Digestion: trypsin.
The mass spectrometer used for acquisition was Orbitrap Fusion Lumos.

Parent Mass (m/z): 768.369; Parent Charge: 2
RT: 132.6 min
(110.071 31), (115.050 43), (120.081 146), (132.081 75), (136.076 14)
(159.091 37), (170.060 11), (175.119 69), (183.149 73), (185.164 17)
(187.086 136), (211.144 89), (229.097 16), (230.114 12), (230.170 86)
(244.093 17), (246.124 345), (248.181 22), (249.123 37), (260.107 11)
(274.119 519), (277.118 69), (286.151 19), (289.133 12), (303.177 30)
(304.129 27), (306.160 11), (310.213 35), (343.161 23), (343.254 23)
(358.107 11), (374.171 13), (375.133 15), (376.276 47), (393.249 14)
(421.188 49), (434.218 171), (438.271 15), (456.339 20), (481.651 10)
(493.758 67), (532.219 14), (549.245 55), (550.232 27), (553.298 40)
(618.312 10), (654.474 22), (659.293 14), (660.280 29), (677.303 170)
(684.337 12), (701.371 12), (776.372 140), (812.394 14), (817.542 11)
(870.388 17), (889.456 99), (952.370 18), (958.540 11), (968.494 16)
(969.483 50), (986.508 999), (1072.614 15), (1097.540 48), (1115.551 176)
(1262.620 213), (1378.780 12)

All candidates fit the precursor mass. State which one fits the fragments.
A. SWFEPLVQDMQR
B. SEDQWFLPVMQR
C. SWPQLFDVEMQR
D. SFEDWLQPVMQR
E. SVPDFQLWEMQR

A, peptide SWFEPLVQDMQR.

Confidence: confident, 99%
Peak identities: 175.119 -> y1, 303.177 -> y2, 434.218 -> y3, 549.245 -> y4, 677.303 -> y5, 776.372 -> y6, 889.456 -> y7, 986.508 -> y8, 493.758 -> y8²⁺, 1115.551 -> y9, 1262.620 -> y10, 274.119 -> b2, 421.188 -> b3, 550.232 -> b4, 286.151 -> y2-NH3, 659.293 -> y5-H2O, 660.280 -> y5-NH3, 968.494 -> y8-H2O, 1097.540 -> y9-H2O, 532.219 -> b4-H2O, 969.483 -> b8-H2O, 246.124 -> a2, 183.149 -> internal-PL-CO, 211.144 -> internal-PL, 244.093 -> internal-QD, 249.123 -> internal-FE-CO, 260.107 -> internal-MQ, 277.118 -> internal-FE, 310.213 -> internal-PLV, 343.161 -> internal-VQD, 374.171 -> internal-FEP, 375.133 -> internal-QDM, 438.271 -> internal-PLVQ, 553.298 -> internal-PLVQD, 684.337 -> internal-PLVQDM, 120.081 -> imm F, 159.091 -> imm W